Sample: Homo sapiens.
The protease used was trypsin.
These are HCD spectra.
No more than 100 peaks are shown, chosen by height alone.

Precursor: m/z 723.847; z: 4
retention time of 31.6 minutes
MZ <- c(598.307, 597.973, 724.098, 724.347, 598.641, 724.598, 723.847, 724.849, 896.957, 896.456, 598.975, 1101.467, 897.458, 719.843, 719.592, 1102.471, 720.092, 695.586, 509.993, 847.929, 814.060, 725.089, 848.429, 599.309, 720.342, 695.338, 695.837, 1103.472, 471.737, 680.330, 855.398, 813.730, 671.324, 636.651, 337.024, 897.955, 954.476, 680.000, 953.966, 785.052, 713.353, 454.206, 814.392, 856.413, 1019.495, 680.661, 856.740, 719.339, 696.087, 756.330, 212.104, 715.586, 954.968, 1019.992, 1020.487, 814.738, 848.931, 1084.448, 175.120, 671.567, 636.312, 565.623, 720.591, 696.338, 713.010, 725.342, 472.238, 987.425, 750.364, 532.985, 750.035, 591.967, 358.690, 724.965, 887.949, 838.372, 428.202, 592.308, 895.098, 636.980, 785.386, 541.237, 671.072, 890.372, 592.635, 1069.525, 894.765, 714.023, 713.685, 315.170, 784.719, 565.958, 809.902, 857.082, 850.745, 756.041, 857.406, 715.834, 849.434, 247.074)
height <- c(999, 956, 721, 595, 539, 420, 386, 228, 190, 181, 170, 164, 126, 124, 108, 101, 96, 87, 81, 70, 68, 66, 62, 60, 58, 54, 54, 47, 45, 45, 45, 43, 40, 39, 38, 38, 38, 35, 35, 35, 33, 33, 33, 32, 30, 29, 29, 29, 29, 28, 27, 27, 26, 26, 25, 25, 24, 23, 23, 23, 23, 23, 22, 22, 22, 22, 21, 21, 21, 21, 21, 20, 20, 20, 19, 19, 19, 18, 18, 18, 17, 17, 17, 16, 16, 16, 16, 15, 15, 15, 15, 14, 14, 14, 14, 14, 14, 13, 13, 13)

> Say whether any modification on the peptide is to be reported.
The answer is no.

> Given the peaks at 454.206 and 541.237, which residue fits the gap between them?
The difference is 87.031, which corresponds to serine (S), residue mass 87.032.

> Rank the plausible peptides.
NPNQSSQVMDPPTARPTEPESPKNDR 0.99

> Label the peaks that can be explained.
175.120 y1, 315.170 y5^2, 358.690 y6^2, 471.737 y8^2, 713.353 y12^2, 847.929 y15^2, 565.623 y15^3, 896.456 y16^2, 597.973 y16^3, 953.966 y17^2, 636.312 y17^3, 1019.495 y18^2, 680.000 y18^3, 713.010 y19^3, 784.719 y21^3, 813.730 y22^3, 856.413 y23^3, 671.072 y24^4, 695.338 y25^4, 212.104 b2, 454.206 b4, 541.237 b5, 756.330 b7, 855.398 b8, 1101.467 b10, 887.949 y16-17^2, 838.372 b8-17, 1084.448 b10-17, 719.339 parent-18^4, 719.592 parent-17^4, 723.847 parent^4, 247.074 int. MD, 472.238 y8^2+i, 565.958 y15^3+i, 598.307 y16^3+i, 598.641 y16^3+2i, 598.975 y16^3+3i, 636.651 y17^3+i, 636.980 y17^3+2i, 671.324 y24^4+i, 680.330 y18^3+i, 680.661 y18^3+2i, 695.586 y25^4+i, 695.837 y25^4+2i, 696.087 y25^4+3i, 719.843 parent-17^4+i, 720.092 parent-17^4+2i, 720.342 parent-17^4+3i, 724.098 parent^4+i, 724.347 parent^4+2i, 724.598 parent^4+3i, 785.052 y21^3+i, 785.386 y21^3+2i, 814.060 y22^3+i, 814.392 y22^3+2i, 848.429 y15^2+i, 848.931 y15^2+2i, 849.434 y15^2+3i, 856.740 y23^3+i, 857.082 y23^3+2i, 896.957 y16^2+i, 897.458 y16^2+2i, 897.955 y16^2+3i, 954.476 y17^2+i, 1019.992 y18^2+i, 1020.487 y18^2+2i, 1102.471 b10+i, 1103.472 b10+2i